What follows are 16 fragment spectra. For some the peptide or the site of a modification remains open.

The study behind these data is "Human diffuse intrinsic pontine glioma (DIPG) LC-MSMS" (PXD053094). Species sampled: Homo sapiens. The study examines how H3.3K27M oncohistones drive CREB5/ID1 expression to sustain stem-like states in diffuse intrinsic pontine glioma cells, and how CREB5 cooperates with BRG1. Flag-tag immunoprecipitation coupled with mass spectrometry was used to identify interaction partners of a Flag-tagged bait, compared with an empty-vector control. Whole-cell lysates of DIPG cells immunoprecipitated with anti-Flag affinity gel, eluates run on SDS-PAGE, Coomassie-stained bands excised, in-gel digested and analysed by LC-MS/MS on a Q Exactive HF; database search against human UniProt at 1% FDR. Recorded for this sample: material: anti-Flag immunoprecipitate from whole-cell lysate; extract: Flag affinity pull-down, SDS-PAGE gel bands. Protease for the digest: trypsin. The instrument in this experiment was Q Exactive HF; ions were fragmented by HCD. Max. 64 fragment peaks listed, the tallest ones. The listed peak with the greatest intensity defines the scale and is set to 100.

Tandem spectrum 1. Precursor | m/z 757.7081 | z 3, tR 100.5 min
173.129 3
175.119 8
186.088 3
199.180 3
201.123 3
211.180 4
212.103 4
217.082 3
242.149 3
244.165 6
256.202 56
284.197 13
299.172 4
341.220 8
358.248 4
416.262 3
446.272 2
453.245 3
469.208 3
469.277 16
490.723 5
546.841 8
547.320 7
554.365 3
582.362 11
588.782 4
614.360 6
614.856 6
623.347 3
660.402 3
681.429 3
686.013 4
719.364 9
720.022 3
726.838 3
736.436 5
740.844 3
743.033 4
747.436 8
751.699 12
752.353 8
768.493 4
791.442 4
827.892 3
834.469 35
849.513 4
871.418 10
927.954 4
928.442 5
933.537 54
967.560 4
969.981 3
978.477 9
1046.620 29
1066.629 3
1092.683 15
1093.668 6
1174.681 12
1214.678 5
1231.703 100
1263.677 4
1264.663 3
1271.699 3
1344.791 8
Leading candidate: DTVTISGPQAPVFEFVEQLR with a potassium ion in place of a proton (+37.956 Da); the site is not settled
Confidence in the match: 40%
Neutral mass: 2270.102 Da
Peak assignments: {"175.119": "y1 +R", "416.262": "y3 +QL", "791.442": "y6 +FVE", "827.892": "y14++", "871.418": "y15++ +S", "927.954": "y16++ +I", "978.477": "y17++ +T", "719.364": "y19+++ +TV", "217.082": "b2 +DT", "969.981": "y17-NH3++", "751.699": "p-H2O+++"}

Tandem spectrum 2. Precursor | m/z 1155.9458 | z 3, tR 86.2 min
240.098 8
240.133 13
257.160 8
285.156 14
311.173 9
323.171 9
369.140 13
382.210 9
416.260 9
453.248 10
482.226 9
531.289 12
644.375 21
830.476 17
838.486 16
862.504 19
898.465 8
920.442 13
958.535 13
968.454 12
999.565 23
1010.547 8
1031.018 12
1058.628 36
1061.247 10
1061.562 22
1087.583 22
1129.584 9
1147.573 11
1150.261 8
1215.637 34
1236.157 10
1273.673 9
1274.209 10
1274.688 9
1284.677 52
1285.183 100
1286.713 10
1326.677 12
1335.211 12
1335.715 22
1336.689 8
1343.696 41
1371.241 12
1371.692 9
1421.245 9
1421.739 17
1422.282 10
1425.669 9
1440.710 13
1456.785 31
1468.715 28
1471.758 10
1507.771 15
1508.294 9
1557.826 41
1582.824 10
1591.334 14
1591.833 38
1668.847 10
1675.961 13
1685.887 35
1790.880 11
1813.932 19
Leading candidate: AAAAPAATTATPPPEGAPPQPGVHNLPVPTLFGTVK with a sodium ion in place of a proton (+21.982 Da) (unlocalised)
Confidence in the match: 40%
Neutral mass: 3464.816 Da
Peak assignments: {"862.504": "y8", "1058.628": "y10 +PV", "1675.961": "y16", "838.486": "y16++", "999.565": "y19++ +PPQ", "1236.157": "y24++", "1284.677": "y25++ +P", "1335.211": "y26++ +T", "1421.245": "y28++ +TA", "1471.758": "y29++ +T", "1591.334": "y32++ +PAA", "285.156": "b4", "382.210": "b5 +P", "453.248": "b6 +A", "898.465": "b11", "1468.715": "b17", "1790.880": "b20 +PPQ", "1582.824": "y32-NH3++", "257.160": "a4", "1440.710": "a17", "1150.261": "p-NH3+++", "240.133": "int AAP", "311.173": "int AAAP", "323.171": "int PPQ", "1285.183": "y25++ isotope", "1335.715": "y26++ isotope", "1421.739": "y28++ isotope", "1591.833": "y32++ isotope"}

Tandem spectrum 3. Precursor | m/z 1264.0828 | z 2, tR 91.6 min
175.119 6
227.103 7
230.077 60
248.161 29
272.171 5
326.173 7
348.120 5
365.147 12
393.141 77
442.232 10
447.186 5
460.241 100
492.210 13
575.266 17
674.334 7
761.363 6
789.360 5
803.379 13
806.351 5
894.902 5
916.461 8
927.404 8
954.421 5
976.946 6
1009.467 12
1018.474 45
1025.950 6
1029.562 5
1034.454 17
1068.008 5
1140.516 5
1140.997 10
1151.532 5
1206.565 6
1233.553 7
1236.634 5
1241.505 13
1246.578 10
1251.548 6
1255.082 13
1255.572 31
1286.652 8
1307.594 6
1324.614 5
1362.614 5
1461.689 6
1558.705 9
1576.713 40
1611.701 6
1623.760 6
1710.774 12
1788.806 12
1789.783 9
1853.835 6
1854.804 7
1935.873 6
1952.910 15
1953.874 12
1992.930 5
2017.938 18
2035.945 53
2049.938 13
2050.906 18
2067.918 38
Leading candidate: DNYVPEVSALDQEIIEVDPDTK with a potassium ion in place of a proton (+37.956 Da) (unlocalised)
Confidence in the match: 90%
Neutral mass: 2526.151 Da
Peak assignments: {"248.161": "y2 +TK", "460.241": "y4 +PD", "575.266": "y5 +D", "674.334": "y6 +V", "803.379": "y7 +E", "916.461": "y8 +I", "1029.562": "y9 +I", "1286.652": "y11 +QE", "1623.760": "y14 +ALD[Cation:K]", "1710.774": "y15 +S", "2035.945": "y18 +PEV", "1018.474": "y18++", "1068.008": "y19++ +V", "1206.565": "y21++ +NY", "230.077": "b2 +DN", "393.141": "b3 +Y", "492.210": "b4 +V", "1241.505": "b11", "1611.701": "b14 +QEI", "1853.835": "b16 +IE", "1952.910": "b17 +V", "2067.918": "b18 +D", "442.232": "y4-H2O", "2017.938": "y18-H2O", "1009.467": "y18-H2O++", "1935.873": "b17-NH3", "2049.938": "b18-H2O", "2050.906": "b18-NH3", "365.147": "a3", "1255.082": "p-H2O++", "1255.572": "p-NH3++", "227.103": "int PE", "326.173": "int VPE"}

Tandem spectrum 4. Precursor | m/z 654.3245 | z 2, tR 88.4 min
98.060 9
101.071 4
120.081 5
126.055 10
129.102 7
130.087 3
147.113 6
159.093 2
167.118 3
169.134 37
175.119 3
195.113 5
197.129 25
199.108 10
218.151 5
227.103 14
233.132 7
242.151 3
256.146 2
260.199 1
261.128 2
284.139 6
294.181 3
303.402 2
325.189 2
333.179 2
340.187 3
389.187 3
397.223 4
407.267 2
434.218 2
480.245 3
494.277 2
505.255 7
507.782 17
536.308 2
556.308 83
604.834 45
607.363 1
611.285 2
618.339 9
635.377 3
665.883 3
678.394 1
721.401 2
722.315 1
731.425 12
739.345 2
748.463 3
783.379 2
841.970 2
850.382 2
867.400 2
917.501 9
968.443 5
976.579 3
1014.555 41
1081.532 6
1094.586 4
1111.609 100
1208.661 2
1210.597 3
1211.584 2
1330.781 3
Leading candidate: PELTQQMFDAK
Confidence in the match: 90%
Modified residues: none; Theoretical neutral mass: 1306.6227 Da; Neutral mass: 1306.634 Da
Peak assignments: {"147.113": "y1 +K", "218.151": "y2 +A", "333.179": "y3 +D", "480.245": "y4 +F", "611.285": "y5 +M", "739.345": "y6 +Q", "867.400": "y7 +Q", "968.443": "y8 +T", "1081.532": "y9 +L", "227.103": "b2 +PE", "340.187": "b3 +L", "129.102": "y1-H2O", "130.087": "y1-NH3", "722.315": "y6-NH3", "850.382": "y7-NH3", "199.108": "a2", "101.071": "immonium Q", "120.081": "immonium F"}

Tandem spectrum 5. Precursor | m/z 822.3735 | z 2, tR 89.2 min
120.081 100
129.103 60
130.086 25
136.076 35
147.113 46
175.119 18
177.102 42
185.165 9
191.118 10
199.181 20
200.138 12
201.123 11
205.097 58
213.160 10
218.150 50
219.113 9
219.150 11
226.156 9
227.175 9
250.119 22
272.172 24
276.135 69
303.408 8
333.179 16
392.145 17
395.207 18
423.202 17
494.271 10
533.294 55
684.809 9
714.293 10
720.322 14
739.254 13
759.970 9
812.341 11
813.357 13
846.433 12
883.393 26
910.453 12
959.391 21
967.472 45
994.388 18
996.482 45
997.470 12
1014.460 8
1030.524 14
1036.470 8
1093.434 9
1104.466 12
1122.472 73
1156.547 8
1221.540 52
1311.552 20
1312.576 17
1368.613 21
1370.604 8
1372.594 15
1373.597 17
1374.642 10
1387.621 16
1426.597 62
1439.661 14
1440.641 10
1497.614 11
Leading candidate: GFAFVYFENVDDAK, carrying a sodium ion in place of a proton (+21.982 Da) at an undetermined site
Confidence in the match: 90%
Neutral mass: 1642.732 Da
Peak assignments: {"147.113": "y1 +K", "218.150": "y2 +A", "333.179": "y3 +D", "812.341": "y7", "1122.472": "y9 +YF", "1221.540": "y10 +V", "1368.613": "y11 +F", "684.809": "y11++", "1439.661": "y12 +A", "720.322": "y12++", "205.097": "b2 +GF", "276.135": "b3 +A", "423.202": "b4 +F", "1311.552": "b11", "1426.597": "b12 +D", "1497.614": "b13 +A", "129.103": "y1-H2O", "130.086": "y1-NH3", "200.138": "y2-H2O", "201.123": "y2-NH3", "1104.466": "y9-H2O", "177.102": "a2", "395.207": "a4", "813.357": "p-H2O++", "191.118": "int FA-CO", "219.113": "int FA", "120.081": "immonium F", "136.076": "immonium Y"}

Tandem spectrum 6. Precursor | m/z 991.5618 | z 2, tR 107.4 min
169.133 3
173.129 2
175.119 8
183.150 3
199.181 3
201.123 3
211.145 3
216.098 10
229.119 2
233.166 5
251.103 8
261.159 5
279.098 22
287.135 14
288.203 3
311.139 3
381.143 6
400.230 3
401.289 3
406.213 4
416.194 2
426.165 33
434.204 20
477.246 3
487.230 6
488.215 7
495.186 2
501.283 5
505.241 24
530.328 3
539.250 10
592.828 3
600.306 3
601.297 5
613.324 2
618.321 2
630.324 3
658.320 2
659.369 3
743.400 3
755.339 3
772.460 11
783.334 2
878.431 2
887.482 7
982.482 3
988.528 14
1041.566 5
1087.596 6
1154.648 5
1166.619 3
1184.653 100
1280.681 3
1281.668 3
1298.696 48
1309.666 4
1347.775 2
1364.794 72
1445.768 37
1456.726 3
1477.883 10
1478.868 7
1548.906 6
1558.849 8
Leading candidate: [Carbamidomethyl]-TGAFALPILNALLETPQR
Confidence in the match: 45%
Neutral mass: 1981.109 Da
Peak assignments: {"175.119": "y1 +R", "400.230": "y3 +PQ", "501.283": "y4 +T", "630.324": "y5 +E", "743.400": "y6 +L", "1041.566": "y9 +NAL", "1154.648": "y10 +L", "1364.794": "y12 +PI", "1477.883": "y13 +L", "1548.906": "y14 +A", "216.098": "b2 +[Carbamidomethyl]-TG", "287.135": "b3 +A", "434.204": "b4 +F", "505.241": "b5 +A", "618.321": "b6 +L", "1347.775": "y12-NH3", "416.194": "b4-H2O", "487.230": "b5-H2O", "600.306": "b6-H2O", "406.213": "a4", "477.246": "a5"}

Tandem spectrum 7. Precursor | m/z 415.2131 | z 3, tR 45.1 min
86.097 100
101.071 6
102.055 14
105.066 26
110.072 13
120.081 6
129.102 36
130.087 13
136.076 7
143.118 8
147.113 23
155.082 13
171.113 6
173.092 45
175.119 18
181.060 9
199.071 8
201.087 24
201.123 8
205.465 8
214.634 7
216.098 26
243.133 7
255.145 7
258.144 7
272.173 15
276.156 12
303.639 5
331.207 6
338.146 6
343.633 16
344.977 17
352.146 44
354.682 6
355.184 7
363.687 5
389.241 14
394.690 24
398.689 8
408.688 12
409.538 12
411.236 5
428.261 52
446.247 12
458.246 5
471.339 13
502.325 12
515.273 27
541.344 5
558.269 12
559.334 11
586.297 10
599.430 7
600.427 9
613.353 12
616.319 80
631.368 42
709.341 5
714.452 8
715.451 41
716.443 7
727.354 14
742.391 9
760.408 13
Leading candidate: KGHAVGDIPGVR with a calcium ion in place of two protons (+37.947 Da) (unlocalised)
Confidence in the match: 40%
Neutral mass: 1242.617 Da
Peak assignments: {"175.119": "y1 +R", "331.207": "y3 +GV", "428.261": "y4 +P", "214.634": "y4++", "541.344": "y5 +I", "558.269": "y11++", "352.146": "b7++", "408.688": "b8++ +I", "411.236": "y4-NH3", "343.633": "b7-NH3++", "409.538": "p-NH3+++", "86.097": "immonium L/I", "110.072": "immonium H"}

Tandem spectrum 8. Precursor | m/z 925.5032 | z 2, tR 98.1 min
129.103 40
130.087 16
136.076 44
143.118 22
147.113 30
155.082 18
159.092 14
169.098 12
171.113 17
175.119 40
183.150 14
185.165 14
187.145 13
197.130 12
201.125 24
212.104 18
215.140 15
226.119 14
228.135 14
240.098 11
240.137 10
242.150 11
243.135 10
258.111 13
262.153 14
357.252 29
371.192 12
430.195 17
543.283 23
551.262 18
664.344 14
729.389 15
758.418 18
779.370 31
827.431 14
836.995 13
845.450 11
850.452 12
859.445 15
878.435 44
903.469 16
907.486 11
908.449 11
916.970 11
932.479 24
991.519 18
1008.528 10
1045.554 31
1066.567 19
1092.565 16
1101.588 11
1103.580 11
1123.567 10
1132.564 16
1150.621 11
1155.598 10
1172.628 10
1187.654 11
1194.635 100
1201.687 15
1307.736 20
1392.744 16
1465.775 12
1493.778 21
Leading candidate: ATQELIPIEDFITPLK and a sodium ion in place of a proton (+21.982 Da), position not fixed by the fragments
Confidence in the match: 40%
Neutral mass: 1848.992 Da
Peak assignments: {"147.113": "y1 +K", "357.252": "y3 +PL", "1194.635": "y10", "1307.736": "y11 +I", "430.195": "b4", "543.283": "b5 +L", "1132.564": "b10", "1493.778": "b13 +FIT", "129.103": "y1-H2O", "130.087": "y1-NH3", "155.082": "b2-H2O", "1465.775": "a13", "916.970": "p-NH3++"}

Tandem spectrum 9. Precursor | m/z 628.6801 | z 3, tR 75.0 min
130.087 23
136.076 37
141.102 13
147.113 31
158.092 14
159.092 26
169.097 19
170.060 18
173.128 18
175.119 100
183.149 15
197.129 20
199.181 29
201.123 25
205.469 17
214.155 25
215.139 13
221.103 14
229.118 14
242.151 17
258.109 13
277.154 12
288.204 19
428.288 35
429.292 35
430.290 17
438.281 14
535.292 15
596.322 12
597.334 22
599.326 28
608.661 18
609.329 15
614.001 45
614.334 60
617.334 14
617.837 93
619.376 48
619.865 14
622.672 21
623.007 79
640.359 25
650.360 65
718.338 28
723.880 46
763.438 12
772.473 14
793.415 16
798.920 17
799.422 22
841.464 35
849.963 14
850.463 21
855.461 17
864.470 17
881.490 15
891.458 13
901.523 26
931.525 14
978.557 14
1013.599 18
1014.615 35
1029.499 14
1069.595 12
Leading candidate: no confident match
Neutral mass: 1883.018 Da

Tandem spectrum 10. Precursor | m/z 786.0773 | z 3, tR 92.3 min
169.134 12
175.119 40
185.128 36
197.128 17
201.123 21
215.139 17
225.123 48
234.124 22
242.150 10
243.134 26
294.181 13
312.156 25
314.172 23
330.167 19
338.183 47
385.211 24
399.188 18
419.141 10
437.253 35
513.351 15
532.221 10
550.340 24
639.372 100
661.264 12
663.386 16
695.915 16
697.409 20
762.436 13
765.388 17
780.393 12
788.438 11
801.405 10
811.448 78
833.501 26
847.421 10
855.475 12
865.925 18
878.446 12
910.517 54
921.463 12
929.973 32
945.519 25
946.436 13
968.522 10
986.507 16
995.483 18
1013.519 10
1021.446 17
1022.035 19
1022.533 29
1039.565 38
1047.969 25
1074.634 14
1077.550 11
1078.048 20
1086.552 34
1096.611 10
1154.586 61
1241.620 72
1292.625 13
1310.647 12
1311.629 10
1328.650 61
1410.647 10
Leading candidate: AIEALKEFNEDGALAVLQQFK, carrying a sodium ion in place of a proton (+21.982 Da) at an undetermined site
Confidence in the match: 90%
Neutral mass: 2355.210 Da
Peak assignments: {"294.181": "y2 +FK", "663.386": "y5 +LQQ", "833.501": "y7 +AV", "1074.634": "y10 +GAL", "801.405": "y14++", "865.925": "y15++ +E", "929.973": "y16++ +K", "986.507": "y17++ +L", "1022.035": "y18++ +A", "1086.552": "y19++ +E", "185.128": "b2 +AI", "314.172": "b3 +E", "385.211": "b4 +A", "1410.647": "b13", "847.421": "b16++ +LAV", "921.463": "y16-NH3++", "1013.519": "y18-NH3++", "1077.550": "y19-H2O++", "1078.048": "y19-NH3++", "780.393": "p-NH3+++", "242.150": "int GAL", "1022.533": "y18++ isotope"}

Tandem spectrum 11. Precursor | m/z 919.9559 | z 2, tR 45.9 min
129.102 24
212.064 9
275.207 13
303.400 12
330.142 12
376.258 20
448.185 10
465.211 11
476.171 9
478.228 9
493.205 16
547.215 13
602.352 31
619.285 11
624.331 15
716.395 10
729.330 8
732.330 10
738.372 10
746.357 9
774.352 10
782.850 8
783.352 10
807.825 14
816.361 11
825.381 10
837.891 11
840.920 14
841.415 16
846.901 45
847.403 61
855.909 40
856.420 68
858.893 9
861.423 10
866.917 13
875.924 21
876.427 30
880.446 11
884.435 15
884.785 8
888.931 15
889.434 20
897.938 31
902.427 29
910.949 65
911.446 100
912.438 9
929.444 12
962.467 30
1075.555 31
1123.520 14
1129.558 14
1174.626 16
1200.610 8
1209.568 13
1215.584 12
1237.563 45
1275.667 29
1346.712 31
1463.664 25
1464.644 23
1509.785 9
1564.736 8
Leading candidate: no confident match
Neutral mass: 1837.897 Da

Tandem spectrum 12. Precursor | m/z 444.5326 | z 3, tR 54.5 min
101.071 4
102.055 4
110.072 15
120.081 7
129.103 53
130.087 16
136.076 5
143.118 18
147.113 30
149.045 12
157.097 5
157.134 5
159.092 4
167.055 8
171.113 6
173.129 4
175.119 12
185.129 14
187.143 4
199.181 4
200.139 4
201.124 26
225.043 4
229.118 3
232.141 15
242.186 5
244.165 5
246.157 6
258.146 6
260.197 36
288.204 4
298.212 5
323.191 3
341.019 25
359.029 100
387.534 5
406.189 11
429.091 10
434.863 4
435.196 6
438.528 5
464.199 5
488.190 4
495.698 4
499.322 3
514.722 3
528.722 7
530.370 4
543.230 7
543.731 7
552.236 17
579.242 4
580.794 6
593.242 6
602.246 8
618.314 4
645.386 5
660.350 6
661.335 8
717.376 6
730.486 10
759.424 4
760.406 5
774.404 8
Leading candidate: DLLHPSPEEEK plus a calcium ion in place of two protons (+37.947 Da), site not determined
Confidence in the match: 90%
Neutral mass: 1330.576 Da
Peak assignments: {"147.113": "y1 +K", "495.698": "y8++", "552.236": "y9++ +L", "406.189": "y10+++ +L", "229.118": "b2 +DL", "760.406": "b7", "464.199": "b8++ +E[Cation:Ca]", "528.722": "b9++ +E", "593.242": "b10++ +E", "129.103": "y1-H2O", "130.087": "y1-NH3", "258.146": "y2-H2O", "543.230": "y9-H2O++", "543.731": "y9-NH3++", "201.124": "a2", "438.528": "p-H2O+++", "102.055": "immonium E", "110.072": "immonium H"}

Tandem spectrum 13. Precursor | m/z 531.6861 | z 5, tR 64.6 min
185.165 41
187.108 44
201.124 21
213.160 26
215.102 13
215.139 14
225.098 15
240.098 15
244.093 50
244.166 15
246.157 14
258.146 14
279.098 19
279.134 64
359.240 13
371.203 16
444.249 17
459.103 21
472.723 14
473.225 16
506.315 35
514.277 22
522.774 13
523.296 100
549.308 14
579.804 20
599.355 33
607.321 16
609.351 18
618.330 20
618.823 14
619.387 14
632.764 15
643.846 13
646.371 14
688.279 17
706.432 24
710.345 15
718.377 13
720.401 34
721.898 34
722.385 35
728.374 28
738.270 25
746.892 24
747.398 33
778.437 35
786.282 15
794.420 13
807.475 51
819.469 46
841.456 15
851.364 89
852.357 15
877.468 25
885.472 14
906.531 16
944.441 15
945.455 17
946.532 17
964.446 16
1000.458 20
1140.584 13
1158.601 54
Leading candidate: VKETTYYDVLGVKPN[Deamidated]ATQEELKK
Confidence in the match: 85%
Modified residues: deamidation on N15; Theoretical neutral mass: 2653.3851 Da; Neutral mass: 2653.394 Da
Peak assignments: {"646.371": "y5", "946.532": "y8 +ATQ", "1158.601": "y10 +PN[Deamidated]", "579.804": "y10++", "643.846": "y11++ +K", "721.898": "y13++ +GV", "778.437": "y14++ +L", "885.472": "y16++ +DV", "722.385": "b6", "1000.458": "b8 +YD", "522.774": "y9-NH3++", "1140.584": "y10-H2O", "819.469": "y15-NH3++"}

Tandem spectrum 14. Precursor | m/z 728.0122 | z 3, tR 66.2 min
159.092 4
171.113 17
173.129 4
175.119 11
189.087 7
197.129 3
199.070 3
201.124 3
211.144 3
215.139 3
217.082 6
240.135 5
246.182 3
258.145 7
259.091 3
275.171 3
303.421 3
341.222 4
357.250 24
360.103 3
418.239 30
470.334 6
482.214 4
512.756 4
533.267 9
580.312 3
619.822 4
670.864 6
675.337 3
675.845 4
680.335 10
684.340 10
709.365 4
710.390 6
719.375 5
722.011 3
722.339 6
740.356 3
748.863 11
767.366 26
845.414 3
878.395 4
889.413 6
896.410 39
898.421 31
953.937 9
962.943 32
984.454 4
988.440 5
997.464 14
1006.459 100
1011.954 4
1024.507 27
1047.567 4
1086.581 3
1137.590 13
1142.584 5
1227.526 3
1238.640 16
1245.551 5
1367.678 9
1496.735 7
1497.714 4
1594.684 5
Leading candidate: GLSED[Dehydrated]TTEETLKESFDGSVR
Confidence in the match: 40%
Other possibilities: GLSEDTT[Dehydrated]EETLKESFDGSVR (prob. 25%); GLSEDT[Dehydrated]TEETLKESFDGSVR (prob. 25%)
Neutral mass: 2181.015 Da
Peak assignments for the leading candidate: {"175.119": "y1 +R", "418.239": "y4 +GSV", "533.267": "y5 +D", "680.335": "y6 +F", "767.366": "y7 +S", "896.410": "y8 +E", "1024.507": "y9 +K", "512.756": "y9++", "1137.590": "y10 +L", "1238.640": "y11 +T", "619.822": "y11++", "1367.678": "y12 +E", "684.340": "y12++", "1496.735": "y13 +E", "748.863": "y13++", "898.421": "y16++ +D[Dehydrated]TT", "962.943": "y17++ +E", "1006.459": "y18++ +S", "171.113": "b2 +GL", "258.145": "b3 +S", "878.395": "y8-H2O", "675.337": "y12-H2O++", "740.356": "y13-NH3++", "889.413": "y16-H2O++", "953.937": "y17-H2O++", "240.135": "b3-H2O", "722.011": "p-H2O+++", "722.339": "p-NH3+++", "173.129": "int LS-CO", "189.087": "int SE-CO", "197.129": "int TL-H2O", "199.070": "int D[Dehydrated]T", "201.124": "int LS", "215.139": "int TL", "217.082": "int SE", "259.091": "int EE", "675.845": "y12-H2O++ isotope"}

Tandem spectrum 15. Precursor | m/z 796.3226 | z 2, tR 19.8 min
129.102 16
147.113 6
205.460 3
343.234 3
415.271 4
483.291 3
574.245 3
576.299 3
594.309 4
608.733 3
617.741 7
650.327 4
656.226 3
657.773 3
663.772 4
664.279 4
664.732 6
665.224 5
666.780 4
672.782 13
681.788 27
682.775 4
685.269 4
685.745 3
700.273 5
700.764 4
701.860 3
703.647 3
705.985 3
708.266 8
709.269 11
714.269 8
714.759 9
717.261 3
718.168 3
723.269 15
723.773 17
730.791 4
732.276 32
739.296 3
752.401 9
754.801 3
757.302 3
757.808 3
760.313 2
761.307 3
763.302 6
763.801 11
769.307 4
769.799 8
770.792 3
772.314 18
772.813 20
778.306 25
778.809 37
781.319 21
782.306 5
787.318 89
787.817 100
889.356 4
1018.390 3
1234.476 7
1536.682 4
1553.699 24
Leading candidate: NDKSEEEQSSSSVK with a calcium ion in place of two protons (+37.947 Da) (unlocalised)
Confidence in the match: 90%
Neutral mass: 1590.631 Da
Peak assignments: {"147.113": "y1 +K", "594.309": "y6", "889.356": "y8 +E[Cation:Ca]Q", "1018.390": "y9 +E", "1234.476": "y11 +SE", "617.741": "y11++", "681.788": "y12++ +K", "739.296": "y13++ +D", "574.245": "b5", "723.269": "b13++", "129.102": "y1-H2O", "576.299": "y6-H2O", "608.733": "y11-H2O++", "672.782": "y12-H2O++", "730.791": "y13-NH3++", "664.732": "b12-H2O++", "665.224": "b12-NH3++", "714.269": "b13-H2O++", "714.759": "b13-NH3++", "787.318": "p-H2O++", "787.817": "p-NH3++", "723.773": "b13++ isotope"}

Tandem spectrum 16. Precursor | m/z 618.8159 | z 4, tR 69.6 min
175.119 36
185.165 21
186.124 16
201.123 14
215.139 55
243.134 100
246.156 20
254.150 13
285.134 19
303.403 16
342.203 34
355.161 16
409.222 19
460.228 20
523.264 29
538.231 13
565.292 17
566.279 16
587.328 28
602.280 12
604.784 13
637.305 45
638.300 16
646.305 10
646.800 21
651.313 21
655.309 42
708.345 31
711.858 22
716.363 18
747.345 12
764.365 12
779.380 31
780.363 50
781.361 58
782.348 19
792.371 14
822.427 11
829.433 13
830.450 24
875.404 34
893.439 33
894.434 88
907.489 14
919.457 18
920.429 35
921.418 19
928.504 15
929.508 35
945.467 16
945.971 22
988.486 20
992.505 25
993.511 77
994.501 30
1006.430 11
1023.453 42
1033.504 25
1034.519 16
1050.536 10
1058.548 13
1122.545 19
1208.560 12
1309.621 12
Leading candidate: [Carbamidomethyl]-QLFHPEQLITGKEDAANNYAR
Confidence in the match: 25%
Neutral mass: 2471.234 Da
Peak assignments: {"175.119": "y1 +R", "246.156": "y2 +A", "409.222": "y3 +Y", "523.264": "y4 +N", "637.305": "y5 +N", "708.345": "y6 +A", "779.380": "y7 +A", "1023.453": "y9 +ED", "1208.560": "y11 +GK", "604.784": "y11++", "1309.621": "y12 +T", "655.309": "y12++", "711.858": "y13++ +I", "945.467": "y17++", "1050.536": "b8", "565.292": "b14+++", "1006.430": "y9-NH3", "646.305": "y12-H2O++", "646.800": "y12-NH3++", "566.279": "b4-NH3", "792.371": "b6-NH3", "919.457": "b7-H2O", "920.429": "b7-NH3", "460.228": "b7-H2O++", "1033.504": "b8-NH3", "355.161": "int PEQ", "945.971": "y17++ isotope"}